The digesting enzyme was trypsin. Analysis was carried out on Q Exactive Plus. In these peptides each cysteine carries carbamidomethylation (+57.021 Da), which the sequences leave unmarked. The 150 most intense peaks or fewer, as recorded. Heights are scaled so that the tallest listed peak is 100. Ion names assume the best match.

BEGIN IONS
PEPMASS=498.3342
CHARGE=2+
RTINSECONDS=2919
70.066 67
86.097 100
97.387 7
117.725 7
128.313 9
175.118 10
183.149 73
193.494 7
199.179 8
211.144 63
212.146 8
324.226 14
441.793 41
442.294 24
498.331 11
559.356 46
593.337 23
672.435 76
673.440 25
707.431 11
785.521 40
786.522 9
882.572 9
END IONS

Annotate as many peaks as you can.
70.07 = immonium P; 86.10 = immonium L/I; 175.12 = y1; 183.15 = a2; 211.14 = b2; 212.15 = b2 iso1; 324.23 = b3; 441.79 = y8 2+; 442.29 = y8 2+ iso1; 498.33 = p 2+; 559.36 = y5; 672.44 = y6; 673.44 = y6 iso1; 785.52 = y7; 786.52 = y7 iso1; 882.57 = y8

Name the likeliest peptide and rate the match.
{"IPILGTILR": 0.99}

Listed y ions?
y1, y5, y6, y7 and y8.

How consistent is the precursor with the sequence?
The m/z should be 498.3342 in theory, so the error is -0.1 ppm.

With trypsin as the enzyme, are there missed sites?
No, none.